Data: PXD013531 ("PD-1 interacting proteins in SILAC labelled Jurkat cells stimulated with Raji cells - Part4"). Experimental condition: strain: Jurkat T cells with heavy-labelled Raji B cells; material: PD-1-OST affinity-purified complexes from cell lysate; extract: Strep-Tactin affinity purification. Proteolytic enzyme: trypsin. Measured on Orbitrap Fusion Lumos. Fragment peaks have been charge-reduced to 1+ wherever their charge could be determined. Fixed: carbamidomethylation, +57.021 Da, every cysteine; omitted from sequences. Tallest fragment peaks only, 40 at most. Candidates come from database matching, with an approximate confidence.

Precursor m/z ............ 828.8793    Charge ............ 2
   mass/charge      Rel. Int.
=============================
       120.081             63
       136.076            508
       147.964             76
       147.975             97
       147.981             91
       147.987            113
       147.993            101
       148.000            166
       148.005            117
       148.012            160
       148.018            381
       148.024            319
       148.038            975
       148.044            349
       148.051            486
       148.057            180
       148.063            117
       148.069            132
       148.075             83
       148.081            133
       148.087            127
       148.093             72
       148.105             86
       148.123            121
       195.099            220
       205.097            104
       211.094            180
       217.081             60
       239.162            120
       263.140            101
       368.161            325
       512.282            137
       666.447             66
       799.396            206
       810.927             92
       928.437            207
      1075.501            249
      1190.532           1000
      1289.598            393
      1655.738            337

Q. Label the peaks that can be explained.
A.
| m/z | ion |
|---|---|
| 120.081 | immonium F |
| 136.076 | immonium Y |
| 205.097 | b2 |
| 368.161 | b3 |
| 512.282 | y4 |
| 799.396 | y7 |
| 928.437 | y8 |
| 1075.501 | y9 |
| 1190.532 | y10 |
| 1289.598 | y11 |

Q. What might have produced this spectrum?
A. FGYVDFESAEDLEK(+8.01) (99%)

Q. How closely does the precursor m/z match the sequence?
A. Calculation gives m/z 828.8796, hence an error of -0.4 ppm.